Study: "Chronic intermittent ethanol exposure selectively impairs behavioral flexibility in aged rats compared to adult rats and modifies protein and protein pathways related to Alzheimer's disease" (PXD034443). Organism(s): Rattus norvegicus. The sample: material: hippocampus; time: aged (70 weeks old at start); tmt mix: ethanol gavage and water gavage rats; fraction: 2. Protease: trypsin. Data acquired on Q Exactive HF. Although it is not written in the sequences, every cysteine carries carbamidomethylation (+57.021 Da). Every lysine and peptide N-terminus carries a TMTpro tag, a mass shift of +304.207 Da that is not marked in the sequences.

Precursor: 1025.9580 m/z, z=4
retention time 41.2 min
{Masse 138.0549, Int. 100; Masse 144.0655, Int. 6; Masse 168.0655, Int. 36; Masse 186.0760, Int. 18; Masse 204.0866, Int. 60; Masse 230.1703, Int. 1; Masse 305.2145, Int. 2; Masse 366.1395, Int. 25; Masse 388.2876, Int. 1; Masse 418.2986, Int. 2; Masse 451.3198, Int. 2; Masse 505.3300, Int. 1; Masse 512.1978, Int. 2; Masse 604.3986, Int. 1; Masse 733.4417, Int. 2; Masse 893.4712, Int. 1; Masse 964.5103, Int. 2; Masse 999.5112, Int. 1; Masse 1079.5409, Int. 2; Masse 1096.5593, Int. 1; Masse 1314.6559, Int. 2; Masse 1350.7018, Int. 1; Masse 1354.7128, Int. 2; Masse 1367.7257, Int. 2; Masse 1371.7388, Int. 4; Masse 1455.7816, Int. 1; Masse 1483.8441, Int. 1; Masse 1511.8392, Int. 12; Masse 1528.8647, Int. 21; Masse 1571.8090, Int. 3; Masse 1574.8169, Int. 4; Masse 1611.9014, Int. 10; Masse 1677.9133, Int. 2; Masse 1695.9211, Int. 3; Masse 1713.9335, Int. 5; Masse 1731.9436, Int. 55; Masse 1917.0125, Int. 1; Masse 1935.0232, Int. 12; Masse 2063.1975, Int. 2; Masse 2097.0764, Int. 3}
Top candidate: LSVECANK plus an N-glycan near 2571 Da; its composition is open, taking the precursor as the M+1 isotope peak
How sure: 90%
Neutral mass: 4099.803 Da
Peaks accounted for:
- ox HexNAc fragment, 138.05
- ox HexNAc, 204.09
- Y1, 1731.94
- ox HexNAc-2H2O, 168.07
- ox HexHexNAc, 366.14
- Y0, 1528.86
- ox HexNAc-H2O, 186.08
- Y2, 1935.02
- ox HexNAc fragment, 144.07
- Y3, 2097.08
- ox HexHexNAcFuc, 512.20
- b1, 418.30
- b4, 733.44
- whole tag, 305.21
- y1, 451.32
- b6, 964.51
- b3, 604.40
- b2, 505.33
- b5, 893.47